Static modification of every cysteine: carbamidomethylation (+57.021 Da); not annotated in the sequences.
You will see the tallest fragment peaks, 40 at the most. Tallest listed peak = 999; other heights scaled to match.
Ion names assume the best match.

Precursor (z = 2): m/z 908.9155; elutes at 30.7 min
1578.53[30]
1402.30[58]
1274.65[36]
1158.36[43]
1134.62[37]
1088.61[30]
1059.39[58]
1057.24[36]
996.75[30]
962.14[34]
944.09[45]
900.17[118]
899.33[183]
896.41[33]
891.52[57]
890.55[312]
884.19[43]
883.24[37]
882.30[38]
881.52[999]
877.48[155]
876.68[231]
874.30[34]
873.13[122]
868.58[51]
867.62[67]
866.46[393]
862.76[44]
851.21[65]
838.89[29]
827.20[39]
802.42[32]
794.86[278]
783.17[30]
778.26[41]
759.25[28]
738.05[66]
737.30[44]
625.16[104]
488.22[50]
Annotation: 488.22 [y5]; 625.16 [y6]; 737.30 [y14^2]; 794.86 [y15^2]; 873.13 [y8 or b8]; 1059.39 [y10]; 1158.36 [y11]
Possible peptides:
- IDDSEVVDATM(+15.99)HGNAAR	near certain
PTMs: oxidation on M11; Elemental formula: C72H117N23O30S; Mass error: +5.9 ppm; Bond coverage: 6 of 16; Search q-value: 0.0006; Species: Homo sapiens

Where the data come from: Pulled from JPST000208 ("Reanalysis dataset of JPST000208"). Source species: Homo sapiens. Recorded for this sample: material: cultured cells; health: colorectal cancer; mixed cell lines: SW480 (non-metastatic) and SW620 (metastatic). Digestion of the proteins employed trypsin. Source instrument: LTQ Orbitrap Velos. Fragment m/z values are accurate only to about 0.5.